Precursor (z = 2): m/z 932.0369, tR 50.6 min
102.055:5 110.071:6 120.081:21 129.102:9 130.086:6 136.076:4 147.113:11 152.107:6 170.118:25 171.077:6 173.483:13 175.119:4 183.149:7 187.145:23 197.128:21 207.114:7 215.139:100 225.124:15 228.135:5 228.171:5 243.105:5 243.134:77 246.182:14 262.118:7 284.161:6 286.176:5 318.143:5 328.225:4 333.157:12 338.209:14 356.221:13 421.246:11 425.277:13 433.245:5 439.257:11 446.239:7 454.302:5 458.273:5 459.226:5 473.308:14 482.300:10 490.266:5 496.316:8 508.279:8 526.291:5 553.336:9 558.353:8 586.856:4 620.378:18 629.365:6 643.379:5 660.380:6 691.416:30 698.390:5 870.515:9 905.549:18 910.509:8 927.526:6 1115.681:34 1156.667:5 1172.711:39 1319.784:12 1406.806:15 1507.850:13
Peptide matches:
1. ELLTSFGPLK[+86.0368]AFNLVK	high
Monoisotopic mass: 1862.0553 Da; Matched intensity: 72%; Protein: Splicing factor U2AF 65 kDa subunit (U2af2, P26369); Residues: 277-292; Neutral mass: 1862.059 Da; Order not shown by the fragments: E1-L2, P8-L9, N13-L14
Assigned peaks: {"215.139": "a2", "243.134": "b2", "1172.711": "y10", "1115.681": "y9", "691.416": "y6", "120.081": "F immonium", "905.549": "y7", "620.378": "y5", "1406.806": "y12", "225.124": "b2-H2O", "338.209": "b3-H2O", "246.182": "y2", "473.308": "y4", "1507.850": "y13", "425.277": "internal-PLK[+86.0368]", "356.221": "b3", "333.157": "internal-AFN", "1319.784": "y11", "147.113": "y1", "439.257": "b4-H2O", "482.300": "internal-GPLK[+86.0368]", "129.102": "y1-H2O", "558.353": "y9++", "496.316": "internal-PLK[+86.0368]A", "446.239": "internal-AFNL", "262.118": "internal-FN", "130.086": "y1-NH3", "286.176": "internal-K[+86.0368]A", "102.055": "a1", "433.245": "internal-K[+86.0368]AF", "526.291": "b5-H2O", "643.379": "internal-PLK[+86.0368]AF", "228.135": "internal-NL", "228.171": "y2-H2O", "586.856": "y10++", "328.225": "a3"}

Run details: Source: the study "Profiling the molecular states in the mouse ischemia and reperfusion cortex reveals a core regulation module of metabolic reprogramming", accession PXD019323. The sample material stems from Mus musculus. The digestion used trypsin. Peptides were fragmented with HCD and the spectra were recorded on Q Exactive Plus.